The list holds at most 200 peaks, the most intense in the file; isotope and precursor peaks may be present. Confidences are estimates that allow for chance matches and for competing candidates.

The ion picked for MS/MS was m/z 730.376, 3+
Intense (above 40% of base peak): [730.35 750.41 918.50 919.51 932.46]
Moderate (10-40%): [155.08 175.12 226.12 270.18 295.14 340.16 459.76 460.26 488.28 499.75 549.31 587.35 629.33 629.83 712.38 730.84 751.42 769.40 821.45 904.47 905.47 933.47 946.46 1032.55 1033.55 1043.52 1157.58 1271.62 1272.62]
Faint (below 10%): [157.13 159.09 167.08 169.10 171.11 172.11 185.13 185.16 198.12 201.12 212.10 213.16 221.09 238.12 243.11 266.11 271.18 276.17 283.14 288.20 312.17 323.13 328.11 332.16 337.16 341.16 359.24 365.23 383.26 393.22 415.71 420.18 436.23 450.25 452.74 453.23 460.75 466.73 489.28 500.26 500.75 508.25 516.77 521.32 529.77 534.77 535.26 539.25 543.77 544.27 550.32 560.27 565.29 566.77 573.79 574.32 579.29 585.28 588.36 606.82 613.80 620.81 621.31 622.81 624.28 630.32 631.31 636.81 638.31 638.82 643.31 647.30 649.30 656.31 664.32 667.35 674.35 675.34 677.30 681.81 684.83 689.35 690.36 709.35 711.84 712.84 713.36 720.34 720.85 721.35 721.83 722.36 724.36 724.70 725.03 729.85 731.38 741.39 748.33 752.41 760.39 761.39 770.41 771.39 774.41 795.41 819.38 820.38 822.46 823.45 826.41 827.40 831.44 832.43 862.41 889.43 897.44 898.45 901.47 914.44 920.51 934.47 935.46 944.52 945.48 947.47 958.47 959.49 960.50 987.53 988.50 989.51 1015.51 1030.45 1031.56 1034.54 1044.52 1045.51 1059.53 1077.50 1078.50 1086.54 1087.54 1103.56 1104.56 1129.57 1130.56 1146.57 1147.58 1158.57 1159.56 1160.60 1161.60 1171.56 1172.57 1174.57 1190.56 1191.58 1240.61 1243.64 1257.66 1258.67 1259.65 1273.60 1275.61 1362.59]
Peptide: IAAHGVYGYPGANPAYVEAIR (prob. 0.99)
Mods: none
Formula: C101H149N27O28
Calculated mass: 2188.1065 Da
Measured neutral mass: 2188.106 Da
Residues whose order the peaks leave open: I1-A2, A3-H4
Ions assigned: 918.50 y8, 932.46 b9, 750.41 y6, 919.51 y8 13C, 340.16 int PGAN, 933.47 b9 13C, 459.76 y8(2+), 821.45 y7, 769.40 b8, 1032.55 y9, 587.35 y5, 751.42 y6 13C, 629.33 y12(2+), 904.47 a9, 629.83 y12(2+) 13C, 1271.62 b13, 549.31 b6, 460.26 y8(2+) 13C, 155.08 int PG, 488.28 y4, 226.12 int PGA, 175.12 y1, 1157.58 b12, 1033.55 y9 13C, 1272.62 b13 13C, 712.38 b7, 905.47 a9 13C, 822.46 y7 13C, 770.41 b8 13C, 1160.60 y11, 1086.54 b11, 169.10 int PA, 359.24 y3, 920.51 y8 13C2, 1257.66 y12, 1158.57 b12 13C, 934.47 b9 13C2, 1087.54 b11 13C, 450.25 b5, 1161.60 y11 13C, 332.16 int PAY, 588.36 y5 13C, 550.32 b6 13C, 1258.67 y12 13C, 157.13 a2, 393.22 b4, 725.03 precursor-NH3(3+) 13C, 620.81 y12-NH3(2+), 185.13 b2, 212.10 int NP, 516.77 y9(2+), 365.23 a4, 466.73 b9(2+), 621.31 y12-NH3(2+) 13C, 1015.51 y9-NH3, 914.44 b9-H2O, 901.47 y8-NH3, 560.27 int PAYVE, 724.70 precursor-NH3(3+), 1129.57 a12, 543.77 b11(2+), 711.84 b15-NH3(2+), 288.20 y2, 221.09 int YG, 684.83 b14(2+), 958.47 y18-H2O(2+), 283.14 int ANP, 271.18 y2-NH3, 935.46 b9 13C3, 243.11 int GAN, 534.77 b11-H2O(2+), 631.31 int PAYVEA, 508.25 int PGANPA, 579.29 b12(2+)

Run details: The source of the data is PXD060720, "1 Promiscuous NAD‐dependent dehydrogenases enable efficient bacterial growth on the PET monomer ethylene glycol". Sample from Paracoccus denitrificans SD1. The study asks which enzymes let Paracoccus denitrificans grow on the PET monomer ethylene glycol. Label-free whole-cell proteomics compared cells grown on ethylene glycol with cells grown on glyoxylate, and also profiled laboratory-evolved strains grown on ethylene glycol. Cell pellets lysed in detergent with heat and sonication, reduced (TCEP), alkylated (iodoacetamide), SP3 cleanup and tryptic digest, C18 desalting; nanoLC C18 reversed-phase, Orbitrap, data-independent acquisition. Recorded for this sample: material: cells. Digest: trypsin. The instrument was Orbitrap Exploris 480, and the fragmentation method was HCD.